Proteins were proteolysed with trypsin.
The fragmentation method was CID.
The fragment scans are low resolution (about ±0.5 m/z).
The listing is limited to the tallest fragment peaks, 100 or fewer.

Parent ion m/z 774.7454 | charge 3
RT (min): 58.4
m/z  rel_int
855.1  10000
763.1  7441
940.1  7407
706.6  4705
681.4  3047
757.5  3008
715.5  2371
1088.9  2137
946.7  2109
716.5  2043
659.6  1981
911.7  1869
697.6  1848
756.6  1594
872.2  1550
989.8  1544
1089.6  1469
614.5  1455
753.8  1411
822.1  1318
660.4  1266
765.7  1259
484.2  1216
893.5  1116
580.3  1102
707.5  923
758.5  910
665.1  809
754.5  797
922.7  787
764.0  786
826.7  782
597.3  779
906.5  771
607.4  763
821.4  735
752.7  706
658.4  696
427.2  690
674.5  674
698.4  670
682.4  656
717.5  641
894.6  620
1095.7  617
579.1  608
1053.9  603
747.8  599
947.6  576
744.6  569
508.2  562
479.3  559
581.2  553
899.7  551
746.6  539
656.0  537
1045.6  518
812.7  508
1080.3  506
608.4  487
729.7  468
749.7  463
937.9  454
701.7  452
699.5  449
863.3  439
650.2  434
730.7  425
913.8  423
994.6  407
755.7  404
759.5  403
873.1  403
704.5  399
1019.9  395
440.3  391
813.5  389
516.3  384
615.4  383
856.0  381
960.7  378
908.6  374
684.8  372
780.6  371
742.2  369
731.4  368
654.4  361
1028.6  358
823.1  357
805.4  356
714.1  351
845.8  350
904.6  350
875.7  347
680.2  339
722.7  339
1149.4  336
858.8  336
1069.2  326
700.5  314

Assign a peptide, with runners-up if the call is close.
LGLM[Oxidation]PERPAFVTTIVTTNM[Oxidation]AK - 99%

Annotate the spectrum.
y(4) at 479.3, y(5) at 580.3, y(5)+i at 581.2, b(11)^2 at 614.5, b(12)^2 at 665.1, y(6) at 681.4, y(6)+i at 682.4, b(13)-18^2 or y(13)^2 at 706.6, b(13)^2 at 715.5, b(14)-18^2 at 763.1, y(7) at 780.6, b(16)^2 at 872.2, y(8) at 893.5, y(8)+i at 894.6, y(17)^2 at 946.7, y(9) at 994.6, b(20)^2 at 1088.9, y(10) at 1095.7

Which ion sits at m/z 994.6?
Ion y(9) is the peak at m/z 994.6: the last 9 residues (TIVTTNMAK), charge 1+.

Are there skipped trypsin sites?
No site was missed.

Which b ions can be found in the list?
b11, b12, b13, b16 and b20.